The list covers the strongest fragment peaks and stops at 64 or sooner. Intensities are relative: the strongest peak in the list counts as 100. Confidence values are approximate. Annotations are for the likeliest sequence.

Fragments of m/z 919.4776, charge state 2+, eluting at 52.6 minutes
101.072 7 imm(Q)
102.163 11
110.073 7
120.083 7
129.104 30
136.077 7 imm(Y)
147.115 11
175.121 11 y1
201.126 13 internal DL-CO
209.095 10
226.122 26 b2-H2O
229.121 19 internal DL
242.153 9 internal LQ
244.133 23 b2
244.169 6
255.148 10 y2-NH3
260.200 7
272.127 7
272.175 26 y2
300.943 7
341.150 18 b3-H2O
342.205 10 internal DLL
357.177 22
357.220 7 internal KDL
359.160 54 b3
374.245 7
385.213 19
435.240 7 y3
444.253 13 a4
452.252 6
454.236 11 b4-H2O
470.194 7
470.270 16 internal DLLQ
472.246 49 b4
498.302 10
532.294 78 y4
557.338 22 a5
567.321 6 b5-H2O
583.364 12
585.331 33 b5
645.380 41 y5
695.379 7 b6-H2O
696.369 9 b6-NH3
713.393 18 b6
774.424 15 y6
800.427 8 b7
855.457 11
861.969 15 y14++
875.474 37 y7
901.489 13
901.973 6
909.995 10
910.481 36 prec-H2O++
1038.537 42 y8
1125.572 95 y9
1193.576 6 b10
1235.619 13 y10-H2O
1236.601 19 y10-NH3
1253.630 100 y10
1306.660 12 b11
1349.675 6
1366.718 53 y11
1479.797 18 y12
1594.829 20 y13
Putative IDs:
1) DKDLLQSYTELPYPR	0.90
Formula: C83H128N20O27 | Monoisotopic mass: 1836.9258 Da | Matched intensity: 82% | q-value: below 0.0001 | Protein match: Asparagine--tRNA ligase (asnS, A0A9Q3SYT0) | Species: Leuconostoc gasicomitatum | Order not shown by the fragments: none

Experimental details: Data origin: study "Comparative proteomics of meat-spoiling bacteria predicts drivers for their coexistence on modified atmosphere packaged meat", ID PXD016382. The sample: material: bacterial cells; medium: meat simulation medium; time: exponential growth phase. Protein cleavage by trypsin. MS instrument: Q Exactive HF-X | fragmentation: HCD.